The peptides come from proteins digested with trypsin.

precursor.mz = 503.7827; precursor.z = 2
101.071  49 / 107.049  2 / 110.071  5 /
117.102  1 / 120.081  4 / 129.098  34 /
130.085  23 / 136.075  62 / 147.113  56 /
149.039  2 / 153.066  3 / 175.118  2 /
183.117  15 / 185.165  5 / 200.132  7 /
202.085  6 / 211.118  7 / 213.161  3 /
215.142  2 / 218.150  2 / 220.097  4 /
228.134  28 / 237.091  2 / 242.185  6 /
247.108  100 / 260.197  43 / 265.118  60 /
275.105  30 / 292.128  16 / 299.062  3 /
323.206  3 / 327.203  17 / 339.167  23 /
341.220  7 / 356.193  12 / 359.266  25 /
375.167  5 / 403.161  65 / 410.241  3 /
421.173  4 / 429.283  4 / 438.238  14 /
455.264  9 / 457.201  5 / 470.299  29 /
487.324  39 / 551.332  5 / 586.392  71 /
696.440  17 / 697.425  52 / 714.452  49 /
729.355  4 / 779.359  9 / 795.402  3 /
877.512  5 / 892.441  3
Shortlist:
#1 EYQVQVLK (0.99)
PTMs: none
Calculated mass: 1005.5495 Da
Share of listed intensity explained: 72%
Cleavages seen: 7 of 7
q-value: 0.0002
Annotated peaks: 101.071 [imm Q] | 130.085 [y1-17] | 136.075 [imm Y] | 147.113 [y1] | 185.165 [int VL-28] | 213.161 [int VL] | 228.134 [int QV] | 242.185 [y2-18] | 260.197 [y2] | 265.118 [a2] | 275.105 [b2-18] | 292.128 [int YQ] | 327.203 [int VQV] | 341.220 [int QVL] | 356.193 [int QVQ] | 359.266 [y3] | 403.161 [b3-18] | 421.173 [b3] | 455.264 [int QVQV] | 470.299 [y4-17] | 487.324 [y4] | 586.392 [y5] | 697.425 [y6-17] | 714.452 [y6] | 729.355 [b6-18] | 877.512 [y7]